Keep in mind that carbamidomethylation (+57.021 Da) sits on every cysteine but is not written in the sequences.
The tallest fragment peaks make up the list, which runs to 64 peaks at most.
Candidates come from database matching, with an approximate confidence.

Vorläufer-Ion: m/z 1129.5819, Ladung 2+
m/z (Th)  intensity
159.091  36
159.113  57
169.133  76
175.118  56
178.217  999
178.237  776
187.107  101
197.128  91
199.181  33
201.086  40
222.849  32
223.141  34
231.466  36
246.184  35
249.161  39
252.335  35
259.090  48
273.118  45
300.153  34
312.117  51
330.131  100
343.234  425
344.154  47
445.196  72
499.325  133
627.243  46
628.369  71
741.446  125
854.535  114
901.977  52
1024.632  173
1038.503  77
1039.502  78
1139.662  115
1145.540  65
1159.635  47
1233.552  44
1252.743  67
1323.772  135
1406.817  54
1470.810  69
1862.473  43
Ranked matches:
  SVEEASNAM[+15.9949]ALDGIILEGVPVK [near certain]
Modifications: oxidation on M9; Molecular formula: C97H164N24O35S; Monoisotopic mass: 2257.1512 Da; Matched intensity: 42%; Bonds covered: 13 of 21; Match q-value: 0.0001; Measured neutral mass: 2257.149 Da
Marked peaks: 246.184 y2, 343.234 y3, 499.325 y5, 628.369 y6, 741.446 y7, 854.535 y8, 1024.632 y10, 1139.662 y11, 1252.743 y12, 1323.772 y13, 1470.810 y14, 187.107 b2, 445.196 b4, 1406.817 y14-CH4SO, 159.113 a2, 273.118 int. ASN, 300.153 int. ALD, 312.117 int. EEA-H2O, 330.131 int. EEA, 344.154 int. ASNA

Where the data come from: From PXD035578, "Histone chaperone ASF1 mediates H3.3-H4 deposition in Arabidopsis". organism=Arabidopsis thaliana. Recorded for this sample: strain: Col-0; method: IP-MS, 140 min gradient, Orbitrap. Enzyme: trypsin. MS2 fragmentation method: HCD.